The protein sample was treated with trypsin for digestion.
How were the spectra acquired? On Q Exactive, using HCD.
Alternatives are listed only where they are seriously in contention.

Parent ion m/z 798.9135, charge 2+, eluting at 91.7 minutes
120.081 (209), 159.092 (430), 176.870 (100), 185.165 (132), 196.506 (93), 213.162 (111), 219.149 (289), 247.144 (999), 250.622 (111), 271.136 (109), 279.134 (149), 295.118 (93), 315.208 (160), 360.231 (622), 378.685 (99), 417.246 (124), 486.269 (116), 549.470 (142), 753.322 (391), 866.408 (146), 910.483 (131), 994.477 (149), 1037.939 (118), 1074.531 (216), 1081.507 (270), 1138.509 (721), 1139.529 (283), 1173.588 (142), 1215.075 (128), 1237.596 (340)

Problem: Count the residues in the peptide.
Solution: Its length is 15 residues.

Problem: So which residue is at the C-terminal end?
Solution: Lysine, written K.

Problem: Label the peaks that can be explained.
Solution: {"753.322": "y6", "866.408": "y7", "994.477": "y9", "1081.507": "y10", "1138.509": "y11", "1237.596": "y12", "247.144": "b2", "360.231": "b3", "1074.531": "y11-CH4SO", "1173.588": "y12-CH4SO", "219.149": "a2", "185.165": "internal-LV-CO", "213.162": "internal-LV", "120.081": "F immonium"}

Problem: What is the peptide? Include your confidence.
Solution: VFLVGSGAIGC[Carbamidomethyl]EM[Oxidation]LK
Reliability: 99%
Lower-ranked matches: nothing close

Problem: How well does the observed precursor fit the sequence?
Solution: The calculated m/z comes out at 798.9098, for an error of +4.6 ppm.

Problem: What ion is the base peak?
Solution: Peak at m/z 247.144, assigned b2: the first 2 residues (VF), charge 1+.

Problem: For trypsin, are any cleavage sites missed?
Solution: The peptide contains none.

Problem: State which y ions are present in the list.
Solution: y6, y7, y9, y10, y11 and y12.